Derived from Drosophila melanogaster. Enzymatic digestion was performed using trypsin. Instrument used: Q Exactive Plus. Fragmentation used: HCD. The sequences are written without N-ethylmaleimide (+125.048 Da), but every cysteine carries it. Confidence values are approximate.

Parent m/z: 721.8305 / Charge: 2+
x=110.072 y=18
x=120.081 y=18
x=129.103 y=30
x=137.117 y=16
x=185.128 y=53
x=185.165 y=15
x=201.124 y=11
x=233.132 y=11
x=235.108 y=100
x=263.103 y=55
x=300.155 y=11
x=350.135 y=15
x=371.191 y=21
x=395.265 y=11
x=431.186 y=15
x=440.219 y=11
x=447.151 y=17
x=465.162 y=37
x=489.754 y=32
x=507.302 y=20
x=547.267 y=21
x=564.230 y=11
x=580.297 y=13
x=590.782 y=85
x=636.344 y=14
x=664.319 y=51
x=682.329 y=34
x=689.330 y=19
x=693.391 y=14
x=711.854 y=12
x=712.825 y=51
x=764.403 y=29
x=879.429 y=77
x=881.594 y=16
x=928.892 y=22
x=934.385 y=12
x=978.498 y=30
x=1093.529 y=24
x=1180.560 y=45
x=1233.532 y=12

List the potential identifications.
1. DFSDVDQEK(+8)ADR(+10) - secure

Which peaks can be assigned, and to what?
120.081 -> imm(F), 185.128 -> y1+, 235.108 -> a2+, 263.103 -> b2+, 300.155 -> y2+, 350.135 -> b3+, 371.191 -> y3+, 440.219 -> y7++, 447.151 -> b4-H2O+, 465.162 -> b4+, 489.754 -> y8++, 507.302 -> y4+, 547.267 -> y9++, 564.230 -> b5+, 590.782 -> y10++, 636.344 -> y5+, 664.319 -> y11++, 712.825 -> p-H2O++, 764.403 -> y6+, 879.429 -> y7+, 978.498 -> y8+, 1093.529 -> y9+, 1180.560 -> y10+

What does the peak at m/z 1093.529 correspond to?
The peak at m/z 1093.529 is assigned to y9+, which represents the last 9 residues (DVDQEKADR), charge 1+.

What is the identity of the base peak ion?
That's a2+ at m/z 235.108, in other words the first 2 residues (DF), charge 1+, minus CO.